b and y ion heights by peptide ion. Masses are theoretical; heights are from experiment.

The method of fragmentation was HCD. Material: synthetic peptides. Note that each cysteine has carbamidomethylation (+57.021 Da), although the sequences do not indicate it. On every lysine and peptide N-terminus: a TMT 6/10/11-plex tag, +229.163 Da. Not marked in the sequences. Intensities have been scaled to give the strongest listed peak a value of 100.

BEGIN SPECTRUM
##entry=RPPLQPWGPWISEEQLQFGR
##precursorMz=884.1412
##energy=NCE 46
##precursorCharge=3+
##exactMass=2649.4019
mz=175.12 h=54 ion=y1
mz=193.64 h=2 ion=b1 2+
mz=232.14 h=22 ion=y2
mz=290.69 h=12 ion=b3 2+
mz=347.23 h=22 ion=b4 2+
mz=379.21 h=25 ion=y3
mz=386.27 h=100 ion=b1
mz=411.26 h=78 ion=b5 2+
mz=459.79 h=54 ion=b6 2+
mz=483.32 h=3 ion=b2
mz=507.27 h=18 ion=y4
mz=552.83 h=14 ion=b7 2+
mz=580.38 h=4 ion=b3
mz=581.34 h=41 ion=b8 2+
mz=620.35 h=18 ion=y5
mz=629.87 h=9 ion=b9 2+
mz=693.46 h=25 ion=b4
mz=722.91 h=10 ion=b10 2+
mz=748.41 h=25 ion=y6
mz=821.52 h=34 ion=b5
mz=877.45 h=20 ion=y7
mz=918.57 h=3 ion=b6
mz=1006.50 h=7 ion=y8
mz=1093.53 h=35 ion=y9
mz=1104.65 h=4 ion=b7
mz=1161.67 h=10 ion=b8
mz=1206.61 h=13 ion=y10
mz=1392.69 h=3 ion=y11
mz=1546.76 h=3 ion=y13
END SPECTRUM

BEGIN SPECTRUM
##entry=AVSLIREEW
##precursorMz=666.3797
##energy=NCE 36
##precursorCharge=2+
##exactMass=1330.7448
mz=205.10 h=30 ion=y1
mz=301.21 h=63 ion=b1
mz=400.28 h=20 ion=b2
mz=435.29 h=25 ion=b6 2+
mz=487.31 h=40 ion=b3
mz=499.81 h=15 ion=b7 2+
mz=564.33 h=51 ion=b8 2+
mz=600.39 h=100 ion=b4
mz=619.28 h=8 ion=y4
mz=713.48 h=42 ion=b5
mz=732.37 h=8 ion=y5
mz=932.48 h=37 ion=y7
mz=1031.55 h=48 ion=y8
END SPECTRUM

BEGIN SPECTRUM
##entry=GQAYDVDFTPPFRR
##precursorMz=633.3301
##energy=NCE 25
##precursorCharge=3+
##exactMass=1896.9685
mz=175.12 h=20 ion=y1
mz=287.19 h=2 ion=b1
mz=336.70 h=40 ion=y5 2+
mz=387.22 h=6 ion=y6 2+
mz=415.25 h=4 ion=b2
mz=460.76 h=100 ion=y7 2+
mz=486.29 h=11 ion=b3
mz=518.27 h=2 ion=y8 2+
mz=567.81 h=98 ion=y9 2+
mz=575.34 h=6 ion=y4
mz=649.35 h=10 ion=b4
mz=672.39 h=26 ion=y5
mz=764.38 h=72 ion=b5
mz=862.44 h=10 ion=b13 2+
mz=863.45 h=17 ion=b6
mz=920.51 h=3 ion=y7
mz=978.47 h=47 ion=b7
mz=1125.54 h=4 ion=b8
mz=1226.59 h=4 ion=b9
END SPECTRUM

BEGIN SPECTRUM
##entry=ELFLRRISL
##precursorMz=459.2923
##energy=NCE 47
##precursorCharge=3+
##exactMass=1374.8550
mz=132.10 h=10 ion=y1
mz=219.13 h=5 ion=y2
mz=322.71 h=2 ion=y5 2+
mz=332.22 h=3 ion=y3
mz=359.21 h=100 ion=b1
mz=444.78 h=10 ion=b5 2+
mz=452.79 h=9 ion=y7 2+
mz=472.30 h=59 ion=b2
mz=488.32 h=5 ion=y4
mz=509.33 h=2 ion=y8 2+
mz=522.83 h=1 ion=b6 2+
mz=619.37 h=22 ion=b3
mz=644.42 h=2 ion=y5
mz=732.45 h=5 ion=b4
mz=888.55 h=5 ion=b5
END SPECTRUM

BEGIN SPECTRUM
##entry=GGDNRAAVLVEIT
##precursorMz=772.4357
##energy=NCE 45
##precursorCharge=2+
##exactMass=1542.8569
mz=120.07 h=16 ion=y1
mz=233.15 h=5 ion=y2
mz=287.19 h=12 ion=b1
mz=344.21 h=11 ion=b2
mz=400.71 h=11 ion=b6 2+
mz=436.23 h=60 ion=b7 2+
mz=459.24 h=100 ion=b3
mz=485.77 h=81 ion=b8 2+
mz=542.31 h=80 ion=b9 2+
mz=573.28 h=16 ion=b4
mz=591.84 h=29 ion=b10 2+
mz=656.36 h=22 ion=b11 2+
mz=871.46 h=9 ion=b7
mz=970.53 h=16 ion=b8
mz=1083.61 h=11 ion=b9
mz=1085.63 h=11 ion=y10
mz=1182.68 h=4 ion=b10
END SPECTRUM

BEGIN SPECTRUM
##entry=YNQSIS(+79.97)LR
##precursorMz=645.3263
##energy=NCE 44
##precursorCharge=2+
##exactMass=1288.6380
mz=175.12 h=100 ion=y1
mz=288.20 h=24 ion=y2
mz=393.23 h=33 ion=b1
mz=507.28 h=36 ion=b2
mz=635.34 h=38 ion=b3
mz=722.37 h=25 ion=b4
mz=835.45 h=4 ion=b5
END SPECTRUM

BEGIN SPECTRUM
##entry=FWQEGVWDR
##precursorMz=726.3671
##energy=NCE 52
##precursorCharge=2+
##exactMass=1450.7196
mz=175.12 h=100 ion=y1
mz=290.15 h=8 ion=y2
mz=377.24 h=53 ion=b1
mz=476.23 h=4 ion=y3
mz=563.32 h=13 ion=b2
mz=575.29 h=1 ion=y4
mz=632.32 h=5 ion=y5
mz=691.38 h=9 ion=b3
mz=820.42 h=6 ion=b4
mz=877.44 h=4 ion=b5
END SPECTRUM

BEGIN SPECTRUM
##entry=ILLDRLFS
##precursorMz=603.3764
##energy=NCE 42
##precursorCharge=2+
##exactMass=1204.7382
mz=106.05 h=2 ion=y1
mz=253.12 h=24 ion=y2
mz=343.25 h=84 ion=b1
mz=420.78 h=83 ion=b5 2+
mz=456.34 h=100 ion=b2
mz=477.32 h=12 ion=b6 2+
mz=522.30 h=81 ion=y4
mz=550.86 h=11 ion=b7 2+
mz=569.42 h=62 ion=b3
mz=637.33 h=7 ion=y5
mz=684.45 h=85 ion=b4
mz=750.41 h=16 ion=y6
mz=863.50 h=44 ion=y7
END SPECTRUM